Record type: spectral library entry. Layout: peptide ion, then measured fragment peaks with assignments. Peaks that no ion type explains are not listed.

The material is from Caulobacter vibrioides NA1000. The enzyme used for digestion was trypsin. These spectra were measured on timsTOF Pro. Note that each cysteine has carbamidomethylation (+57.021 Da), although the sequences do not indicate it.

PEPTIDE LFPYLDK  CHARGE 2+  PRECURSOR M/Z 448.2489
229.1179 [27] int(LD)
233.1286 [70] int(PY-28)
233.1625 [89] a2
261.1218 [148] int(PY)
262.1377 [140] y2
318.1732 [59] y5^2
374.2059 [62] int(PYL)
375.2240 [331] y3
392.1802 [98] int(YLD)
408.1942 [16] int(FPY)
489.2336 [261] int(PYLD)
521.2756 [26] b4
538.2876 [249] y4
617.3354 [29] y5-18
635.3391 [1000] y5
782.4081 [126] y6
Est. probability: 99%

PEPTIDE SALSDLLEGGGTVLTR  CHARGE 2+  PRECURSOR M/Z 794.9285
272.1581 [57] b3
341.1798 [32] b4-18
389.2476 [145] y3
429.2346 [107] int(LSDL)
456.2050 [199] b5-18
474.2201 [352] b5
559.3096 [115] a6
569.2958 [247] b6-18
587.3016 [271] b6
589.3632 [36] y5
646.3857 [79] y6
700.3945 [424] b7
703.4068 [331] y7
707.3903 [33] y14-17^2
715.8956 [46] y14^2
760.4303 [1000] y8
811.4216 [73] b8-18
829.4363 [94] b8
889.4670 [740] y9
1002.5507 [473] y10
1588.8563 [408] prec
Est. probability: 99%

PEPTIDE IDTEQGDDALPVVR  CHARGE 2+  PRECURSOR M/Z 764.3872
441.1956 [103] b4-18
470.3074 [1000] y4
474.1851 [137] int(DTEQ)
583.3897 [173] y5
650.3301 [177] y12^2
654.4277 [206] y6
769.4554 [188] y7
884.4798 [166] y8
941.5087 [392] y9
1052.5432 [71] y10-17
1069.5625 [273] y10
1181.5691 [96] y11-17
1299.6548 [387] y12
Est. probability: 99%